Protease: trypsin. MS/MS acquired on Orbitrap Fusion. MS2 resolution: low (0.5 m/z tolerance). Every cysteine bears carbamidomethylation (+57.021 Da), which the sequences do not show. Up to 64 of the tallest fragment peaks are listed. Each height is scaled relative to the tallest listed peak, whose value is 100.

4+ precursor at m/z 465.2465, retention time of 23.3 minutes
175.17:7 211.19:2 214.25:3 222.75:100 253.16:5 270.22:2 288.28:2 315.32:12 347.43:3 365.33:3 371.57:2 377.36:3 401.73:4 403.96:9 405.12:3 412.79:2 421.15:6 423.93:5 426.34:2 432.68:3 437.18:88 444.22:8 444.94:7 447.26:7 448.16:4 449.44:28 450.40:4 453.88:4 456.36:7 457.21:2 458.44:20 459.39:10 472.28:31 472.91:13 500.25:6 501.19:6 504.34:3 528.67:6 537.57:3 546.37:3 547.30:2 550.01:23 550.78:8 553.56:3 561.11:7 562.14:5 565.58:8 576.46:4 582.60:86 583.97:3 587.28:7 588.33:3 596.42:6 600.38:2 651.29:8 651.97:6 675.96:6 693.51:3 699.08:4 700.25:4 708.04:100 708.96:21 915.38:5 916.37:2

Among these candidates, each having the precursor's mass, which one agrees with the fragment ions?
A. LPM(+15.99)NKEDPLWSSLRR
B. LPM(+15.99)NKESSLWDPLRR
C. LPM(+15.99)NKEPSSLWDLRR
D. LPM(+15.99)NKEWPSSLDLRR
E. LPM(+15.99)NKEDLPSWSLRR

Choice D (LPM(+15.99)NKEWPSSLDLRR).

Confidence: very strong
Peak identities: 175.17 [y1], 222.75 [y3 2+], 423.93 [y7 2+], 315.32 [y8 3+], 565.58 [y9 2+], 582.60 [y14 3+], 211.19 [b2], 600.38 [b5], 915.38 [b7], 458.44 [b7 2+], 708.04 [b12 2+], 449.44 [b7-H2O 2+], 472.28 [b4 or y8 2+], 550.01 [y13 3+ or b9 2+], 916.37 [b7 13C]